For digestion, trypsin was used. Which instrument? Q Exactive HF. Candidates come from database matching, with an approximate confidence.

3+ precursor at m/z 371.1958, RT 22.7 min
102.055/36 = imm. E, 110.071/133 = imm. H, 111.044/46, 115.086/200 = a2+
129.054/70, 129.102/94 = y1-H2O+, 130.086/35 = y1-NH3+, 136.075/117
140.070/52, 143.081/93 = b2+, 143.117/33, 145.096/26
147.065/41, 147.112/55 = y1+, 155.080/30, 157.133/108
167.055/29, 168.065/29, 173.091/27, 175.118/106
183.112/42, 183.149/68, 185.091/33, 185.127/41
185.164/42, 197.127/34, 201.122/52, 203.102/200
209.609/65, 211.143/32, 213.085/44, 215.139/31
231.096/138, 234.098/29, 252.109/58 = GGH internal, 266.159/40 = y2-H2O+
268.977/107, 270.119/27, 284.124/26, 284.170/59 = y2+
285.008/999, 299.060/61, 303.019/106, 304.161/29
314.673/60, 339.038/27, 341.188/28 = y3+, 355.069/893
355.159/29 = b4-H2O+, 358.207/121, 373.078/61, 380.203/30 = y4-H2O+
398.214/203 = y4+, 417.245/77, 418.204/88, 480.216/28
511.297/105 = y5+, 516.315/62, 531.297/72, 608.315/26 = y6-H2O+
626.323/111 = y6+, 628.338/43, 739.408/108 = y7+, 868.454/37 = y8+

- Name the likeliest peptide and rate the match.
  AATELDIGGHK, 0.99

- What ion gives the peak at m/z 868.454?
  That's y8+ at m/z 868.454, in other words the last 8 residues (ELDIGGHK), charge 1+.

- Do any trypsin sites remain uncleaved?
  The peptide contains none.